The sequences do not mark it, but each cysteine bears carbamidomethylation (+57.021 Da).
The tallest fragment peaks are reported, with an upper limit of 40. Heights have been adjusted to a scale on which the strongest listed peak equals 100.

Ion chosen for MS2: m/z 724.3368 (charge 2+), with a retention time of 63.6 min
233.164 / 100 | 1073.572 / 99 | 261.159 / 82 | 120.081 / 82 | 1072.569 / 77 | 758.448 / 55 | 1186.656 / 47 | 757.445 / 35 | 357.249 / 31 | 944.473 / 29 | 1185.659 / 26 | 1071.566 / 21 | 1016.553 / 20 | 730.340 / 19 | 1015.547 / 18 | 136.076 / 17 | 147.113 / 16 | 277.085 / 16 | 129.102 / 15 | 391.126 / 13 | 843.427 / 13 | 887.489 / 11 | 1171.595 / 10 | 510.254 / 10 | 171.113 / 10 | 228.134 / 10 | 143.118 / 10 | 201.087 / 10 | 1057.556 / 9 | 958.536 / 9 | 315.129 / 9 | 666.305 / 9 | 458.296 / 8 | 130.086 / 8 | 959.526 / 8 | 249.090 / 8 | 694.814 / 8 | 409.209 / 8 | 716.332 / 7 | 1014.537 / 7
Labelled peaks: 120.081 imm. F, 944.473 y8, 730.340 y6, 136.076 imm. Y, 147.113 y1, 277.085 b2, 129.102 y1-H2O, 391.126 b3, 843.427 y7, 1171.595 y10, 510.254 y4, 1057.556 y9, 130.086 y1-NH3, 249.090 a2, 409.209 y3
ID: M[Oxidation]ENITLGYTFDK
Confidence: highly likely, 90%
Competing matches: none in contention
Formula: C64H98N14O22S; Error: -7.6 ppm; Intensity explained: 27%; Residues the ladder does not order: M1-E2, G7-Y8, F10-D11
Probable co-eluting peptide: FLIGGAEPTTTPLK/2 at m/z 722.90, with 261.159 b2, 357.249 y3, 458.296 y4, 757.445 y7, 1071.566 y11

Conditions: The specimen is from Segatella baroniae B14. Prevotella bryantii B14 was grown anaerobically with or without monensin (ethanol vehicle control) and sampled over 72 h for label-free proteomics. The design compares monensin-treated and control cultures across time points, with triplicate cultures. Experimental condition: strain: B14; material: cells; medium: M2-B. Peptides were generated by digestion with trypsin. Mass spectrometer Q Exactive HF, fragmentation HCD.